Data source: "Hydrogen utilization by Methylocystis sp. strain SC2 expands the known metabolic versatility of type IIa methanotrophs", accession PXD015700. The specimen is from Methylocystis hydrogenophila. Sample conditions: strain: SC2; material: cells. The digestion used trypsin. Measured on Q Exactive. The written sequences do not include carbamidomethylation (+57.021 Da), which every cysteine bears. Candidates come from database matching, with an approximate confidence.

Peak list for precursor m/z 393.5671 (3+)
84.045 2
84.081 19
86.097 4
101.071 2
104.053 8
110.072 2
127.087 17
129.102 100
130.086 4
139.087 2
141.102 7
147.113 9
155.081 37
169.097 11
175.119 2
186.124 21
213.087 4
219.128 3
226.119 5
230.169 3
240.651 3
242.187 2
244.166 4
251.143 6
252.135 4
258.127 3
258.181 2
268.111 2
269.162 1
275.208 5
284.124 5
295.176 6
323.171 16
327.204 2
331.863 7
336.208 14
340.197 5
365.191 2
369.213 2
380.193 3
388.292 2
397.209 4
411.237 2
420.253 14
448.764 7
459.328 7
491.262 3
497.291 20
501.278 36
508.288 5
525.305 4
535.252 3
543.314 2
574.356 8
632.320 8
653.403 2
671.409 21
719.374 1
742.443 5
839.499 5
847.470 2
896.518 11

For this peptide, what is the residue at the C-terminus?
Lysine, i.e. K.

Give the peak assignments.
147.113 y1 +K, 275.208 y2 +K, 388.292 y3 +L, 459.328 y4 +A, 230.169 y4++, 574.356 y5 +D, 671.409 y6 +P, 336.208 y6++, 742.443 y7 +A, 839.499 y8 +P, 420.253 y8++, 896.518 y9 +G, 448.764 y9++, 497.291 y10++ +P, 331.863 y10+++, 186.124 b2 +GK, 340.197 b4 +PG, 219.128 b5++ +P, 508.288 b6 +A, 129.102 y1-H2O, 130.086 y1-NH3, 258.181 y2-NH3, 653.403 y6-H2O, 327.204 y6-H2O++, 169.097 b2-NH3, 323.171 b4-NH3, 491.262 b6-NH3, 226.119 internal-GPA, 252.135 internal-PGP, 284.124 internal-APD, 397.209 internal-PDAL, 525.305 internal-PDALK, 535.252 internal-PGPAPD, 84.081 imm(K-NH3), 86.097 imm(L/I)

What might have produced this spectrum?
GKPGPAPDALKK
Estimated confidence: firm, 99%